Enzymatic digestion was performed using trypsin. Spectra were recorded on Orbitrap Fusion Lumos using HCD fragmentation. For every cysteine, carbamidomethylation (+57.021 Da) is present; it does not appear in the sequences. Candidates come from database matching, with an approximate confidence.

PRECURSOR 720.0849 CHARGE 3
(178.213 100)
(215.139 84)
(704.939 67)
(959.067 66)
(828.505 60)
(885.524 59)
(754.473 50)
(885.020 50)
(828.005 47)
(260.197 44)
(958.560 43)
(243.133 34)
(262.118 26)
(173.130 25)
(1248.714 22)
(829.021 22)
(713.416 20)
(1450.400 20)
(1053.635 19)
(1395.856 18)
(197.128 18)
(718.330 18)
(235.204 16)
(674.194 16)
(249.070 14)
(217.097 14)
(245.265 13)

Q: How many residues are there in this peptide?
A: 17 residues in total.

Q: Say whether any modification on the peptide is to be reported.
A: Yes. Modification(s): a diglycine remnant of ubiquitin on K8.

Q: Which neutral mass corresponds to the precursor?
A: Subtract 1.00728 from the m/z and multiply the result by 3: 2157.233 Da.

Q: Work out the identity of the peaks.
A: y2 = 260.197, y6 = 713.416, y9 = 1053.635, y11^2+ = 704.939, y12^2+ = 754.473, y13^2+ = 828.005, y14^2+ = 885.020, y15^2+ = 958.560, b2 = 243.133, a2 = 215.139, int(FN) = 262.118, y13^2+ isotope = 828.505, y14^2+ isotope = 885.524, y15^2+ isotope = 959.067

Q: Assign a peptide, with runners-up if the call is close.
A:
1. EIFNFVLK(+114.04)AIRPQIDLK	0.99

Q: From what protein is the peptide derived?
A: DNA-dependent protein kinase catalytic subunit (PRKDC, P78527), residues 247 to 263.